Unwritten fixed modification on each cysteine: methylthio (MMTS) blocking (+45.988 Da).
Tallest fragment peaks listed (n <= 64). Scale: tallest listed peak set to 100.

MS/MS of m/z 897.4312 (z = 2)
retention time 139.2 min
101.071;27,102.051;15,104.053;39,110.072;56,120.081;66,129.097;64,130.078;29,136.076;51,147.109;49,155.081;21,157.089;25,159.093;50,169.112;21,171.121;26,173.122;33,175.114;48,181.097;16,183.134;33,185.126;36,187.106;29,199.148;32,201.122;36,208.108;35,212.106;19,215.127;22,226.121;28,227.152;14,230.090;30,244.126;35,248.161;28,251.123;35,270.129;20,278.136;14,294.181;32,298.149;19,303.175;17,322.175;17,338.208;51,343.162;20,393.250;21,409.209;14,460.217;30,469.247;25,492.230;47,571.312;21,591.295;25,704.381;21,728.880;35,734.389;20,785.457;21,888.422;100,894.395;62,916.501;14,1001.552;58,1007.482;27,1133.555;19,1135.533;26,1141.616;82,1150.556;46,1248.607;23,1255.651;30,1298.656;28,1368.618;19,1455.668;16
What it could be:
- QPLSSMCPSILVDETK (99%)
Modified residues: only the fixed ones
Formula: C75H128N18O26S3
Calculated monoisotopic mass: 1792.8409 Da
Cleavages seen: 9 of 15
From protein: Glutathione hydrolase (GGT2, A0A8V1A0P1)
Taxon: Gallus gallus
Identified fragments:
248.161  y2
492.230  y4
591.295  y5
704.381  y6
1001.552  y9
1150.556  y10
1368.618  y12
1455.668  y13
226.121  b2
208.108  b2-H2O
322.175  b3-NH3
409.209  b4-NH3
101.071  a1
888.422  parent-H2O²⁺
104.053  M immonium

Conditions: Sample from Gallus gallus. Sample conditions: strain: specific-pathogen-free White Leghorn; material: spleen; time: 4 days post-infection. Enzymatic digestion was performed using trypsin. Instrument of acquisition: Q Exactive.